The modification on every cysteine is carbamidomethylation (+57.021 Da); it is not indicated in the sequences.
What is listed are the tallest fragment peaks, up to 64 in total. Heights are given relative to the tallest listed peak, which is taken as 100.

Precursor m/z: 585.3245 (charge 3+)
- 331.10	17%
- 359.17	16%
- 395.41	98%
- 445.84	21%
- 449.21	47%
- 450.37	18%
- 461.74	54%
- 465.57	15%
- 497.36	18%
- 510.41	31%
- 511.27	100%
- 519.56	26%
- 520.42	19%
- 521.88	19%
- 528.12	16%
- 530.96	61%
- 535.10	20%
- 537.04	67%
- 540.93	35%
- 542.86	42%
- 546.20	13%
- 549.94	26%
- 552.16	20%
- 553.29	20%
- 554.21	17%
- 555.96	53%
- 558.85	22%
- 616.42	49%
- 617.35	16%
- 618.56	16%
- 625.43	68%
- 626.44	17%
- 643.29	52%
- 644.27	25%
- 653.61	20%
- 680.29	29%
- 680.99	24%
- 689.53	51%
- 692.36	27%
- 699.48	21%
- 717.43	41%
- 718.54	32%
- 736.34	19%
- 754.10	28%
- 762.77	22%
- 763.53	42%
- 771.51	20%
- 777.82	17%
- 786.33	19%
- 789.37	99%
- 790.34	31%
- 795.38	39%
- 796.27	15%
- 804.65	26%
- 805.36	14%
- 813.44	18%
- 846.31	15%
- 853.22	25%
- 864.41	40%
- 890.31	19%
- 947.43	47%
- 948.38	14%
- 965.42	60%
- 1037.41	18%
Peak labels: y5 = 449.21, y7 +KD = 692.36, y8 +P = 789.37, y8^2 = 395.41, y9^2 +T = 445.84, y10 +F = 1037.41, y10^2 = 519.56, y12^2 +LV = 625.43, y13^2 +K = 689.53, y15^2 +TF = 813.44, y15^3 = 542.86, b7 = 717.43, b8 +F = 864.41, b9 +T = 965.42, b12^2 +PKD = 653.61, y6-18 = 546.20, b4-18 or b7^2 = 359.17, b16^2 or y15-18^2 = 804.65, y5 isotope = 450.37, y8 isotope = 790.34
Best candidate: AGTFKLVFTPKDGSSAK
Reliability: 99%
Elemental formula: C80H128N20O24
Calculated monoisotopic mass: 1752.9410 Da
Bonds covered: 8 of 16
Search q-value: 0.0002
Protein: Isocitrate dehydrogenase [NADP], mitochondrial (Idh2, P54071)
Protein positions: 189-205
Organism: Mus musculus
Stretches of unproven order: A1-G2, T3-F4, L6-V7, K11-D12, G13-K17

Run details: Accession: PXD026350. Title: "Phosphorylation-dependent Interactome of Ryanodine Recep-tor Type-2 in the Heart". Species sampled: Mus musculus. The study maps proteins that bind the cardiac ryanodine receptor RyR2 in mouse ventricles and asks how phosphorylation at serine 2814 changes these interactions. Wild-type ventricular lysates were pulled down with anti-RyR2 antibody, IgG isotype control or beads only. Parallel anti-RyR2 pull-downs were done from wild-type, S2814A (non-phosphorylatable) and S2814D (phosphomimetic) knock-in mice. Conditions of this sample: material: heart ventricle lysate. Peptides were generated by digestion with trypsin. Instrument = LTQ Orbitrap Discovery; fragmentation = CID. Low-resolution MS/MS; allow 0.5 m/z on fragment masses.